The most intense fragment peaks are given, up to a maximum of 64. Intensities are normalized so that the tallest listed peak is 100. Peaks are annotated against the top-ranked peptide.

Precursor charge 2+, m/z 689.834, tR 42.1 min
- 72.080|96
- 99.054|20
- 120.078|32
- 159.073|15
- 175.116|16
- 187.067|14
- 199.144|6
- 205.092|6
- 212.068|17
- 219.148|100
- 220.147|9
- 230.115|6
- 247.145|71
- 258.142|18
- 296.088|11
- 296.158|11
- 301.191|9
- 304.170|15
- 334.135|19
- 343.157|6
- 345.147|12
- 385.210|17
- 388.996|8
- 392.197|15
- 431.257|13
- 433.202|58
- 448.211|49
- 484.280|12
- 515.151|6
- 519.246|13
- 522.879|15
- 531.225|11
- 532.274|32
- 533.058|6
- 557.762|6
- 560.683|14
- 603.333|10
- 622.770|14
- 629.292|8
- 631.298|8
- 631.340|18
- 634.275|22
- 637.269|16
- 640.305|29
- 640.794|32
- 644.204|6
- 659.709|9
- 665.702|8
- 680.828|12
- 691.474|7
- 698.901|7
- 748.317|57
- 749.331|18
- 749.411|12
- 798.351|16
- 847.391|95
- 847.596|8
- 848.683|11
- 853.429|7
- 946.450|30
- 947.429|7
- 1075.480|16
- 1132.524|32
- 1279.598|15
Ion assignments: 175.116 y1 +R, 448.211 y4 +GSE, 519.246 y5 +A, 634.275 y6 +D, 748.317 y7 +N, 847.391 y8 +V, 946.450 y9 +V, 1075.480 y10 +E, 1132.524 y11 +G, 1279.598 y12 +F, 640.305 y12^2, 247.145 b2 +VF, 304.170 b3 +G, 433.202 b4 +E, 532.274 b5 +V, 631.340 b6 +V, 557.762 y11-18^2, 631.298 y12-18^2, 219.148 a2, 680.828 prec-18^2, 199.144 internal-VV, 334.135 internal-FGE, 72.080 immonium V, 120.078 immonium F
Candidate sequences:
* VFGEVVNDAGSER - 99%
Modifications: none; Elemental formula: C58H91N17O22; Calculated monoisotopic mass: 1377.6525 Da; Bonds covered: 10 of 12; From protein: Transcriptional initiation protein Tat (HFX_1656, I3R552); Protein positions: 65-77; Taxon: Haloferax mediterranei; Observed mass: 1377.653 Da; Order not shown by the fragments: G10-E12

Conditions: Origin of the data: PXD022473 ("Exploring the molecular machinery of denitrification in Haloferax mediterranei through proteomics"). The sample was obtained from Haloferax mediterranei ATCC 33500. Recorded for this sample: strain: R-4 (ATCC 33500); material: membrane fraction (detergent micelles); genotype: wild type; treatment: anaerobic with 50 mM nitrate (denitrifying); time: 6 days anaerobic incubation; medium: 20% salt water with 0.5% yeast extract; extract: Triton X-100 solubilised membrane proteins; method: reversed-phase peptide LC, positive ESI QTOF, Auto MS/MS. The digest was prepared with trypsin. Note that fragmentation was by CID.